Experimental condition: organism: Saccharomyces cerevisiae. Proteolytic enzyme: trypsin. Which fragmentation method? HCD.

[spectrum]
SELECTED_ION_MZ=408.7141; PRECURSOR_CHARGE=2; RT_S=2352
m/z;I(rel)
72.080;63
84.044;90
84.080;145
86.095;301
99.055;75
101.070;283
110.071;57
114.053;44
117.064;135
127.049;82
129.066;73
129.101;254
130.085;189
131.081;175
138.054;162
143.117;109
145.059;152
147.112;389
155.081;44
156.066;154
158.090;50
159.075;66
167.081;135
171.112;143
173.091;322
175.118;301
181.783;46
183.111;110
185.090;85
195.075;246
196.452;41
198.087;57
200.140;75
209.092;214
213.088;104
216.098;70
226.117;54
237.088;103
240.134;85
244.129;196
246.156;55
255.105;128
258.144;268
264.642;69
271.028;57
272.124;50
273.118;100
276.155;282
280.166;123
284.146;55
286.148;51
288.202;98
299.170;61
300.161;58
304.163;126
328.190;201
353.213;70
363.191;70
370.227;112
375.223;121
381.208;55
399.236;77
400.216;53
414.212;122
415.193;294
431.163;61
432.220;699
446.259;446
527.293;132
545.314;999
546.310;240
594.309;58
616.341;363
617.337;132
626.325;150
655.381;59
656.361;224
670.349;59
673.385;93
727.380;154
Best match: EAALQER
Est. probability: 0.95
Chemical formula: C33H57N11O13
Error: -0.1 ppm
Bonds covered: 5 of 6
Observed mass: 815.414 Da
Order taken from the database: E1-A2
Identified fragments: 175.118 y1, 304.163 y2, 432.220 y3, 545.314 y4, 616.341 y5, 272.124 b3, 158.090 y1-NH3, 286.148 y2-H2O, 414.212 y3-H2O, 415.193 y3-NH3, 527.293 y4-H2O, 264.642 y4-NH3^2+, 300.161 y5-NH3^2+, 670.349 y6-NH3, 173.091 a2, 244.129 a3, 84.044 E-H2O immonium, 86.095 L/I immonium, 101.070 Q immonium